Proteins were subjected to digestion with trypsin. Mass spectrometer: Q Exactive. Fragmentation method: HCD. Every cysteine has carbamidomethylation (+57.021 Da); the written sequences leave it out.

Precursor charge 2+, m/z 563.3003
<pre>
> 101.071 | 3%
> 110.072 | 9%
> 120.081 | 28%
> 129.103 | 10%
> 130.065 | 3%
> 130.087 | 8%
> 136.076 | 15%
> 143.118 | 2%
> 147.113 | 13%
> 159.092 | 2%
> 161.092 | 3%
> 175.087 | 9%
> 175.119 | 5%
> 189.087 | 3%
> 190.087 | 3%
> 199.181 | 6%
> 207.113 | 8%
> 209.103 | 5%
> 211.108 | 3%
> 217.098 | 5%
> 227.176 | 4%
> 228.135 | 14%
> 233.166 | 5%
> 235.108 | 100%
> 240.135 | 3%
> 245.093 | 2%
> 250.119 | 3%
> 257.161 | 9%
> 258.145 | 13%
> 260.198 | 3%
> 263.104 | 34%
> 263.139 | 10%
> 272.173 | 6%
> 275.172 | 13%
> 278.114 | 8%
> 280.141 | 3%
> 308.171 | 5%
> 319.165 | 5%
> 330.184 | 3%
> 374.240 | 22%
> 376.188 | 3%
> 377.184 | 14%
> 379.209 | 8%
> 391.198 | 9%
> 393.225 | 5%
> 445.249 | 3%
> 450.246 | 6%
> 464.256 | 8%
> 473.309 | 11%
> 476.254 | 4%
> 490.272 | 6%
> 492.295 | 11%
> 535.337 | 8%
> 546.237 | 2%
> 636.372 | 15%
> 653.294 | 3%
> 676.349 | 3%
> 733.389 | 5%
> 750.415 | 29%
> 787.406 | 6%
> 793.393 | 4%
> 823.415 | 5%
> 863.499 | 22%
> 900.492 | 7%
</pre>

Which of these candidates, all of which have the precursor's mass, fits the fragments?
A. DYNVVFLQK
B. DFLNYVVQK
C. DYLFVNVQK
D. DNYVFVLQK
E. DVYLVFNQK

Option B, DFLNYVVQK.

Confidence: confident
Peak annotations: 101.071 = Q immonium, 120.081 = F immonium, 129.103 = y1-H2O, 130.087 = y1-NH3, 136.076 = Y immonium, 147.113 = y1, 228.135 = int LN, 235.108 = a2, 245.093 = b2-H2O, 250.119 = int NY-CO, 257.161 = y2-H2O, 258.145 = y2-NH3, 263.104 = b2, 263.139 = int YV, 275.172 = y2, 278.114 = int NY, 374.240 = y3, 376.188 = b3, 377.184 = int NYV, 391.198 = int LNY, 473.309 = y4, 476.254 = int NYVV, 636.372 = y5, 653.294 = b5, 733.389 = y6-NH3, 750.415 = y6, 863.499 = y7